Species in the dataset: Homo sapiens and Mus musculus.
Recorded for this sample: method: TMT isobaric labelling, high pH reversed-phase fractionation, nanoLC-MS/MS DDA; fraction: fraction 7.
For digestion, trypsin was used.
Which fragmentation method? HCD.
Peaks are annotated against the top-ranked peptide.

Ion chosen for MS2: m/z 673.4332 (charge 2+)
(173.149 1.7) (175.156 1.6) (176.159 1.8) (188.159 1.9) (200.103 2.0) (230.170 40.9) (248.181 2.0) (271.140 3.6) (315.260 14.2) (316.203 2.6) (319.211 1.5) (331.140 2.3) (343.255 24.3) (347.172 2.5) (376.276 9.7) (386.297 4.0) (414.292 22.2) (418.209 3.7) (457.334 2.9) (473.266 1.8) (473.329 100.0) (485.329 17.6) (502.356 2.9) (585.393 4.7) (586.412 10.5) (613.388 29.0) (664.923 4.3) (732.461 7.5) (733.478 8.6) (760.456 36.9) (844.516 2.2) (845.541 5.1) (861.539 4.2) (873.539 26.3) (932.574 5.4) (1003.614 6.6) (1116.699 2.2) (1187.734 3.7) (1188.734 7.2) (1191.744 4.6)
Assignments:
376.276,y1 +K(tmt)
473.329,y2 +P
586.412,y3 +I
733.478,y4 +F
861.539,y5 +Q
932.574,y6 +A
1003.614,y7 +A
343.255,b1 +(tmt)-L
414.292,b2 +A
485.329,b3 +A
613.388,b4 +Q
760.456,b5 +F
873.539,b6 +I
844.516,y5-NH3
315.260,a1
386.297,a2
457.334,a3
585.393,a4
732.461,a5
845.541,a6
664.923,prec-NH3²⁺
200.103,int(AQ)
271.140,int(AAQ)
347.172,int(AQF)
418.209,int(AAQF)
230.170,intact tag
Rank 1: (tmt)-LAAQFIPK(tmt)
Assignment confidence: 99%
Molecular formula: C59[13C]8H110N12[15N]2O14
Error: -1.2 ppm
Intensity explained: 91%
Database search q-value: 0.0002
Order not shown by the fragments: none